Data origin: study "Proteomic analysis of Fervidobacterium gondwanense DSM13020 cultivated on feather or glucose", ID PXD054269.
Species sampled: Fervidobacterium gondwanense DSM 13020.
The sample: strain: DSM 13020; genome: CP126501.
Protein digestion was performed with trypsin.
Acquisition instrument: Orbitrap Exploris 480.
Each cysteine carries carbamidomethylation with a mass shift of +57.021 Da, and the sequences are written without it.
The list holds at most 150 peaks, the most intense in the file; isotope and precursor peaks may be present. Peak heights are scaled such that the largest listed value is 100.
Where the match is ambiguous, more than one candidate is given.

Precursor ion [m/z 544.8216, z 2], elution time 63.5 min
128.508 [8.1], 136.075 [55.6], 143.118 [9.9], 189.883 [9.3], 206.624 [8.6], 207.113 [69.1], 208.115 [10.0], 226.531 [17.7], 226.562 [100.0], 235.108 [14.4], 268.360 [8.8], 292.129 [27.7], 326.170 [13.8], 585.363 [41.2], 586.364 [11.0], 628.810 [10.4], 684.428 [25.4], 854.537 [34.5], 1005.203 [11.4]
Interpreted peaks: 585.363 (y5+) | 684.428 (y6+) | 854.537 (y8+) | 235.108 (b2+) | 292.129 (b3+) | 207.113 (a2+) | 326.170 (int PVE) | 136.075 (imm Y) | 208.115 (a2+ M+1) | 586.364 (y5+ M+1)
Matches: {"AYGIVPVEIK": 0.90}
Precursor mass error: +0.8 ppm
Explained intensity: 62%
Cleavages seen: 4 of 9
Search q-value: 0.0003
Protein's organism: Fervidobacterium gondwanense
Residues the ladder does not order: A1-Y2, P6-K10